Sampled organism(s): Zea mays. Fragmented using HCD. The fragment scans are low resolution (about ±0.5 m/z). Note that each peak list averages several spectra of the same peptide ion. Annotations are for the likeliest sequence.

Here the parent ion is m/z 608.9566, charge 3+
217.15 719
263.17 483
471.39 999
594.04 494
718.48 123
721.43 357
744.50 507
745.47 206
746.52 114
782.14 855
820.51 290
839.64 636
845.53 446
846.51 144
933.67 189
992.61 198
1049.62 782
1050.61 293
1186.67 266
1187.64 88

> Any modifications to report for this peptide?
No, there is none to report.

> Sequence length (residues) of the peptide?
Length: 17 residues.

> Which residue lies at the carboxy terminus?
Lysine, i.e. K.

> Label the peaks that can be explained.
263.17 = b2, 471.39 = y5, 594.04 = y12++, 744.50 = y8, 745.47 = y8 isotope, 782.14 = y15++, 839.64 = y16++, 845.53 = y9, 846.51 = y9 isotope, 992.61 = y10, 1049.62 = y11, 1050.61 = y11 isotope, 1186.67 = y12, 1187.64 = y12 isotope

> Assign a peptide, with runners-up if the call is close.
* FDTQFHGFTGTDGPLGK | 99%

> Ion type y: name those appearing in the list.
y5, y8, y9, y10, y11, y12, y15 and y16.

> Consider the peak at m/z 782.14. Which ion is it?
Peak m/z 782.14 -> y15++: the last 15 residues (TQFHGFTGTDGPLGK), charge 2+.